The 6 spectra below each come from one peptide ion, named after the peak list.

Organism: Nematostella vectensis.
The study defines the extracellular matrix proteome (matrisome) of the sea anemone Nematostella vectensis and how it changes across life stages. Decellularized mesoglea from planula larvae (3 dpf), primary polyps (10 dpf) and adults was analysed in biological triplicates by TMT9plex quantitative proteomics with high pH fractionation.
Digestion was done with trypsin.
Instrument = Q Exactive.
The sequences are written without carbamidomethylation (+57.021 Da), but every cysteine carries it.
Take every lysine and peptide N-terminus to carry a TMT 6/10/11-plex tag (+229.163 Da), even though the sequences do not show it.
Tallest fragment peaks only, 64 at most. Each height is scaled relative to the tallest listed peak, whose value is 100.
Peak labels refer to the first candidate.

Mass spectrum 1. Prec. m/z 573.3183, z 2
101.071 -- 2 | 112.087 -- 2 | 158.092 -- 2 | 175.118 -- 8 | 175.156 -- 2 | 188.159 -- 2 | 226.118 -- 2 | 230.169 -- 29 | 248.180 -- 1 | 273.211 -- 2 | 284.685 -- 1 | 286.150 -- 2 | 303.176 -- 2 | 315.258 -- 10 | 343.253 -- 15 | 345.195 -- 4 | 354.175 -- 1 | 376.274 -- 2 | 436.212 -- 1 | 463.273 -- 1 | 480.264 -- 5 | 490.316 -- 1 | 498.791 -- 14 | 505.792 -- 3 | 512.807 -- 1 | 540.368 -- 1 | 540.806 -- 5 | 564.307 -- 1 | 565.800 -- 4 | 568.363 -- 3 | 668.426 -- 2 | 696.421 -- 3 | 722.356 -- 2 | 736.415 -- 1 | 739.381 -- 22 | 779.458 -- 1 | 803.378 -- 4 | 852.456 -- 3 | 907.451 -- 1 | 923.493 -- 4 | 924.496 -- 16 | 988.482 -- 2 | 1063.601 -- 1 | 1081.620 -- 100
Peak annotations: 175.12 -> y_1 +R | 303.18 -> y_2 +Q | 803.38 -> y_6 | 343.25 -> b_1 +L | 568.36 -> b_3 +PQ | 696.42 -> b_4 +Q | 158.09 -> y_1-NH3 | 286.15 -> y_2-NH3 | 739.38 -> y_6-CH4SO | 779.46 -> b_5-CH4SO | 315.26 -> a_1 | 540.37 -> a_3 | 668.43 -> a_4 | 564.31 -> precursor-H2O²⁺ | 101.07 -> immonium Q | 112.09 -> immonium R-NH3 | 230.17 -> whole tag
Leading candidate: LPQQM(+15.99)QR
How sure: very strong, 98%
Other contenders: none found

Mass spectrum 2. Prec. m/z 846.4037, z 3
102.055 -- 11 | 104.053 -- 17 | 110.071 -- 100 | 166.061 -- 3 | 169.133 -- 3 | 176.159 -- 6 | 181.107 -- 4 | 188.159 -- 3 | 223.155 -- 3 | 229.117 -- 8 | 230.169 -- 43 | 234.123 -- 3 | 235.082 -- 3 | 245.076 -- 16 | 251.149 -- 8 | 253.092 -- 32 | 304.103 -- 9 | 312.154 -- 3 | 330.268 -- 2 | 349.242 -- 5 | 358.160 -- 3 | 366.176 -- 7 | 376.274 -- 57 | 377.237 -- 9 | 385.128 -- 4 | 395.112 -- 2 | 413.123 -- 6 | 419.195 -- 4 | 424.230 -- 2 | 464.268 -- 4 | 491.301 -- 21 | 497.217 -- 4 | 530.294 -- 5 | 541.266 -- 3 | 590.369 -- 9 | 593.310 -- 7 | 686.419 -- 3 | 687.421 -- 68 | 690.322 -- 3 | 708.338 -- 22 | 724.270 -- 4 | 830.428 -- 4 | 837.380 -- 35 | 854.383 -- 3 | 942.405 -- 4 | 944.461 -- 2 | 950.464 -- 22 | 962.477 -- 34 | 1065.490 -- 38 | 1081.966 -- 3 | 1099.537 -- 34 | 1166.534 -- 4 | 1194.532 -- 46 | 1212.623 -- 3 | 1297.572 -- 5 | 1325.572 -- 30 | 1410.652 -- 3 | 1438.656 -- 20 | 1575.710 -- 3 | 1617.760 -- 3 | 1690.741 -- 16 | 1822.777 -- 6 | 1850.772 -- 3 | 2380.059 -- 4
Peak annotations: 376.27 -> y_1 +K | 491.30 -> y_2 +D | 590.37 -> y_3 +V | 687.42 -> y_4 +P | 424.23 -> y_5²⁺ +C | 962.48 -> y_6 +D | 1099.54 -> y_7 +H | 1212.62 -> y_8 +L | 377.24 -> b_1 +F | 464.27 -> b_2 +S | 593.31 -> b_3 +E | 708.34 -> b_4 +D | 837.38 -> b_5 +E | 950.46 -> b_6 +I | 1065.49 -> b_7 +D | 1194.53 -> b_8 +E | 1325.57 -> b_9 +M | 1438.66 -> b_10 +L | 1575.71 -> b_11 +H | 1690.74 -> b_12 +D | 1850.77 -> b_13 +C | 830.43 -> y_5-NH3 | 944.46 -> y_6-H2O | 541.27 -> y_7-H2O²⁺ | 690.32 -> b_4-H2O | 349.24 -> a_1 | 1166.53 -> a_8 | 1297.57 -> a_9 | 1410.65 -> a_10 | 1822.78 -> a_13 | 223.16 -> internal LH-CO | 229.12 -> internal ID | 245.08 -> internal ED | 251.15 -> internal LH | 253.09 -> internal HD | 312.15 -> internal PVD | 358.16 -> internal DEI | 366.18 -> internal LHD | 413.12 -> internal HDC | 497.22 -> internal MLHD | 102.06 -> immonium E | 104.05 -> immonium M | 110.07 -> immonium H | 230.17 -> whole tag
Leading candidate: FSEDEIDEMLHDCPVDK
How sure: very strong, 99%
Other contenders: none found

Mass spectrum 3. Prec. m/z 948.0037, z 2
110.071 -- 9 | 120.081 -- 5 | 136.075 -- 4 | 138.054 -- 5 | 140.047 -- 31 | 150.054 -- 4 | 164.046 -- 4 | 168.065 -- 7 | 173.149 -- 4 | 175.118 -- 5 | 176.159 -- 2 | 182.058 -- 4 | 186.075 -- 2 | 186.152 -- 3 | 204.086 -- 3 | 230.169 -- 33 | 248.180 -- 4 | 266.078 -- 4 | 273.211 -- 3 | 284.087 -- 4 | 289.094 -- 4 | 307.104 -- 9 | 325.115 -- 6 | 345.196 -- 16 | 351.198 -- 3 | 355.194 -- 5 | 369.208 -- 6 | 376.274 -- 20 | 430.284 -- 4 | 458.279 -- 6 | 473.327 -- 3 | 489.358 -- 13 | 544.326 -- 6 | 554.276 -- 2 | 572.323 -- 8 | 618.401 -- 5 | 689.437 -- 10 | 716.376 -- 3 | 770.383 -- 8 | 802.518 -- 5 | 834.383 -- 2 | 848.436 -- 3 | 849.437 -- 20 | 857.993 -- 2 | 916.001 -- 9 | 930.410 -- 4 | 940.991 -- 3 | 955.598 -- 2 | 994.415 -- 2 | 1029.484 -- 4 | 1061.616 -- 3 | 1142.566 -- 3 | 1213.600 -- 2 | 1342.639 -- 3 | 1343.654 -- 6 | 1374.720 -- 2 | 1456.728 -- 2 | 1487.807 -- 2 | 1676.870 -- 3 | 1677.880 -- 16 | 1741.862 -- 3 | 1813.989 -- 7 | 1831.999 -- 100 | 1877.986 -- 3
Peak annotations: 376.27 -> y_1 +K | 489.36 -> y_2 +I | 618.40 -> y_3 +E | 689.44 -> y_4 +A | 1061.62 -> y_7 +CIV | 345.20 -> b_1 +D | 458.28 -> b_2 +L | 572.32 -> b_3 +N | 834.38 -> b_5 +M(+15.99)D | 994.42 -> b_6 +C | 770.38 -> b_5-CH4SO | 930.41 -> b_6-CH4SO | 1142.57 -> b_8-CH4SO | 1213.60 -> b_9-CH4SO | 1342.64 -> b_10-CH4SO | 430.28 -> a_2 | 544.33 -> a_3 | 916.00 -> precursor-CH4SO²⁺ | 230.17 -> whole tag
Leading candidate: DLNM(+15.99)DCIVAEIK
How sure: very strong, 98%
Other contenders: none found

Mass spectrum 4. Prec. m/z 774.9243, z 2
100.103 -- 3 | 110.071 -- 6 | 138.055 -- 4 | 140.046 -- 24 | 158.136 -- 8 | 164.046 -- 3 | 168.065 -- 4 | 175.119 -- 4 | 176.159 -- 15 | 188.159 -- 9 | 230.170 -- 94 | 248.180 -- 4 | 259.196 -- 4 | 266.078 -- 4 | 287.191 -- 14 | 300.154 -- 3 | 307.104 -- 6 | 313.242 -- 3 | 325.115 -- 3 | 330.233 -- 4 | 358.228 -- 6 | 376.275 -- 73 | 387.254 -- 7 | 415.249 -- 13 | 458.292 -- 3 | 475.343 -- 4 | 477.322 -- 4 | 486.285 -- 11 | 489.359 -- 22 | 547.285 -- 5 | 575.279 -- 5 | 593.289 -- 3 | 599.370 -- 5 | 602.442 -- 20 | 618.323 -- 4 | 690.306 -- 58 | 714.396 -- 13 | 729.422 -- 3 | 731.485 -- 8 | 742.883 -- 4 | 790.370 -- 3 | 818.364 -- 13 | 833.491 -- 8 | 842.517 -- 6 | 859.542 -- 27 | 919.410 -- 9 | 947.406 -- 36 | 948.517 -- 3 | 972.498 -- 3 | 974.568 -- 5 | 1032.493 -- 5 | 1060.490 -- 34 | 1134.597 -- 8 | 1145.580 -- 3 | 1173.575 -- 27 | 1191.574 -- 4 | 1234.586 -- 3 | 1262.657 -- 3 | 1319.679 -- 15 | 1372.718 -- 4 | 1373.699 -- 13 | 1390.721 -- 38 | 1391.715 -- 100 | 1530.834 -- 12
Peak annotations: 376.28 -> y_1 +K | 489.36 -> y_2 +I | 602.44 -> y_3 +L | 731.49 -> y_4 +E | 859.54 -> y_5 +Q | 974.57 -> y_6 +D | 1134.60 -> y_7 +C | 1262.66 -> y_8 +Q | 287.19 -> b_1 +G | 415.25 -> b_2 +Q | 575.28 -> b_3 +C | 690.31 -> b_4 +D | 818.36 -> b_5 +Q | 947.41 -> b_6 +E | 1060.49 -> b_7 +L | 1173.58 -> b_8 +I | 842.52 -> y_5-NH3 | 259.20 -> a_1 | 387.25 -> a_2 | 547.29 -> a_3 | 790.37 -> a_5 | 919.41 -> a_6 | 1032.49 -> a_7 | 1145.58 -> a_8 | 230.17 -> whole tag
Leading candidate: GQCDQELIK
How sure: very strong, 99%
Other contenders: none found

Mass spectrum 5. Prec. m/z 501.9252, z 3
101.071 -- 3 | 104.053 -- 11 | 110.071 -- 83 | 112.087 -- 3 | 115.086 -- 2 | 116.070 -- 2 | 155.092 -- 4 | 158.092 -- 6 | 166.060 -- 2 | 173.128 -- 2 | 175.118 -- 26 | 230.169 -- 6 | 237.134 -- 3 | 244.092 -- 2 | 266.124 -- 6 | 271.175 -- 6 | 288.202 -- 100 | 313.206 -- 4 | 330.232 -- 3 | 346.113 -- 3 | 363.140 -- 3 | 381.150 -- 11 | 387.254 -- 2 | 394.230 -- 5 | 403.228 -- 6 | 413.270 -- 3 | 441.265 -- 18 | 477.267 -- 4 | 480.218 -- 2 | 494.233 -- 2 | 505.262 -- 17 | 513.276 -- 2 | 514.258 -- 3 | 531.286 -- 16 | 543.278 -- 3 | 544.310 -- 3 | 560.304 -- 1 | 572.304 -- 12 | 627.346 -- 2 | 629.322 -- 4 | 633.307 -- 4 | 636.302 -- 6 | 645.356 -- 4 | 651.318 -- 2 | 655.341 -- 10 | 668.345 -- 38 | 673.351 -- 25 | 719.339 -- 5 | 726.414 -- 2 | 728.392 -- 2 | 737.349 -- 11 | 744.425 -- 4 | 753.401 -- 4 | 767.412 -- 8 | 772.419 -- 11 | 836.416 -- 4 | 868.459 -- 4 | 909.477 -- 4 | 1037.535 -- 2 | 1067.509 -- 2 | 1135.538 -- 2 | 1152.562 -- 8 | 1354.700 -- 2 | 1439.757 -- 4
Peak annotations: 175.12 -> y_1 +R | 288.20 -> y_2 +I | 403.23 -> y_3 +D | 531.29 -> y_4 +Q | 668.35 -> y_5 +H | 767.41 -> y_6 +V | 868.46 -> y_7 +T | 505.26 -> b_2 +M(+15.99)Q | 636.30 -> b_3 +M | 737.35 -> b_4 +T | 836.42 -> b_5 +V | 158.09 -> y_1-NH3 | 271.18 -> y_2-NH3 | 513.28 -> y_4-H2O | 514.26 -> y_4-NH3 | 651.32 -> y_5-NH3 | 441.27 -> b_2-CH4SO | 572.30 -> b_3-CH4SO | 673.35 -> b_4-CH4SO | 719.34 -> b_4-H2O | 772.42 -> b_5-CH4SO | 909.48 -> b_6-CH4SO | 1037.54 -> b_7-CH4SO | 1152.56 -> b_8-CH4SO | 477.27 -> a_2 | 237.13 -> internal VH | 244.09 -> internal QD | 266.12 -> internal HQ | 381.15 -> internal HQD | 480.22 -> internal VHQD | 494.23 -> internal HQDI | 101.07 -> immonium Q | 104.05 -> immonium M | 110.07 -> immonium H | 112.09 -> immonium R-NH3 | 230.17 -> whole tag
Leading candidate: M(+15.99)QMTVHQDIR
How sure: very strong, 98%
Other contenders: none found

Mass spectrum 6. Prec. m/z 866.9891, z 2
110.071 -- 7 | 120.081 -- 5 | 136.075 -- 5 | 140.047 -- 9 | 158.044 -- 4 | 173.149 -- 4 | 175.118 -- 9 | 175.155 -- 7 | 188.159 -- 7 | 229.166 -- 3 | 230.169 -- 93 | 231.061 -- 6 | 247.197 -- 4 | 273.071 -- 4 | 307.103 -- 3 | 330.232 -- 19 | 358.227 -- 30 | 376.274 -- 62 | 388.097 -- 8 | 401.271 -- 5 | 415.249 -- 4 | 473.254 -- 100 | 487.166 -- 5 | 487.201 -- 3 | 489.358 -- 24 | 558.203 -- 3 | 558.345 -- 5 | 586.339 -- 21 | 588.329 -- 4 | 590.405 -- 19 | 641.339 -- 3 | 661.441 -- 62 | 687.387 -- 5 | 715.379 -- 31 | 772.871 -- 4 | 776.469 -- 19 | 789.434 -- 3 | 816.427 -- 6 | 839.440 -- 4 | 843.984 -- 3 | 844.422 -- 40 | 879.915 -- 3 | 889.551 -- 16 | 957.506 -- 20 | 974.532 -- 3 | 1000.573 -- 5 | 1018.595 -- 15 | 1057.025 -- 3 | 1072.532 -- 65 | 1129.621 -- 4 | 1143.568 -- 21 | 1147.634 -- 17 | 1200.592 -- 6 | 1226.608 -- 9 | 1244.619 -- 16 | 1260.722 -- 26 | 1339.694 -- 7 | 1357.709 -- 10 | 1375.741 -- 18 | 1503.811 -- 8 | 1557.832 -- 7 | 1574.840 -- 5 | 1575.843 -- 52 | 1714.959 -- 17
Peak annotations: 376.27 -> y_1 +K | 489.36 -> y_2 +L | 590.41 -> y_3 +T | 661.44 -> y_4 +A | 776.47 -> y_5 +D | 889.55 -> y_6 +L | 1018.60 -> y_7 +E | 1147.63 -> y_8 +E | 1260.72 -> y_9 +I | 1375.74 -> y_10 +D | 358.23 -> b_1 +Q | 473.25 -> b_2 +D | 586.34 -> b_3 +I | 715.38 -> b_4 +E | 844.42 -> b_5 +E | 957.51 -> b_6 +L | 1072.53 -> b_7 +D | 1143.57 -> b_8 +A | 1244.62 -> b_9 +T | 1357.71 -> b_10 +L | 1129.62 -> y_8-H2O | 1226.61 -> b_9-H2O | 1339.69 -> b_10-H2O | 330.23 -> a_1 | 558.35 -> a_3 | 687.39 -> a_4 | 816.43 -> a_5 | 487.20 -> internal DIEE | 230.17 -> whole tag
Leading candidate: QDIEELDATLK
How sure: very strong, 99%
Other contenders: none found